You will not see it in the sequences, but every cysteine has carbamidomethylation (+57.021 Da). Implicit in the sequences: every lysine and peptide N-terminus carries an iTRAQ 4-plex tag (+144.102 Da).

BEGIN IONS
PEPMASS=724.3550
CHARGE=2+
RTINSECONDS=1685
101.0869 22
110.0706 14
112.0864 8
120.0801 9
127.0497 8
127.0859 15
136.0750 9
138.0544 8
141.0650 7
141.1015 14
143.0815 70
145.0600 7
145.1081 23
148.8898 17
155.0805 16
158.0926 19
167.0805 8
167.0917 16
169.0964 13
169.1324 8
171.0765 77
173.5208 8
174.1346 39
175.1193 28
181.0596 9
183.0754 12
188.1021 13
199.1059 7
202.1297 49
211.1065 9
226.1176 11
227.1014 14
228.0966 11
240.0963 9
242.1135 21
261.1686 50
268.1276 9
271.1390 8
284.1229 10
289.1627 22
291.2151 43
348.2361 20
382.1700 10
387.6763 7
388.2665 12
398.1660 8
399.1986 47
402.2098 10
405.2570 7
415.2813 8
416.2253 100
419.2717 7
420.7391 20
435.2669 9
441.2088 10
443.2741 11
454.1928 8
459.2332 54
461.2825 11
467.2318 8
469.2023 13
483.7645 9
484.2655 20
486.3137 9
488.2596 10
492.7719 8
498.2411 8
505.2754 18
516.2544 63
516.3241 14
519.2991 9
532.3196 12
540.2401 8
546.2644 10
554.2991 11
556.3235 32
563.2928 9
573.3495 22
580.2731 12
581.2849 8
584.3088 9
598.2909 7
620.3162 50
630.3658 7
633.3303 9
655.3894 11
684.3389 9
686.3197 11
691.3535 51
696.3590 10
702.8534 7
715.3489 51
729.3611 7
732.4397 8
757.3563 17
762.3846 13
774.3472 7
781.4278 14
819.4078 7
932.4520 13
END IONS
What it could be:
  GSP(+15.99)GGP(+15.99)GAAGFP(+15.99)GAR	75%
Precursor neutral mass: 1446.695 Da
Marked peaks: 112.09 Imm-R-NH3; 120.08 Imm-F; 143.08 int. AA; 145.11 cleaved tag; 158.09 y1-NH3; 171.08 int. P(+15.99)G; 174.13 a1; 175.12 y1; 202.13 b1; 228.10 int. P(+15.99)GG; 242.11 int. P(+15.99)GA; 261.17 a2; 289.16 b2; 398.17 int. P(+15.99)GGP(+15.99)G; 399.20 y4-NH3; 402.21 b3; 416.23 y4; 459.23 b4; 469.20 int. P(+15.99)GGP(+15.99)GA; 488.26 a5; 498.24 b5-H2O; 516.25 b5; 546.26 y5-NH3; 563.29 y5; 580.27 y13++; 620.32 y6; 686.32 b7; 691.35 y7; 715.35 precursor-H2O++; 729.36 a8; 757.36 b8; 762.38 y8; 819.41 y9; 932.45 y10

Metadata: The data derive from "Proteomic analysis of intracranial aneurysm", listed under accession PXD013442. The sample under study is from Homo sapiens. Conditions of this sample: material: brain vessel tissue; groups in itraq mix: control and three intracranial aneurysm subgroups (pooled). Proteolysis: trypsin. For these measurements the instrument was LTQ Orbitrap and fragmentation was done by HCD.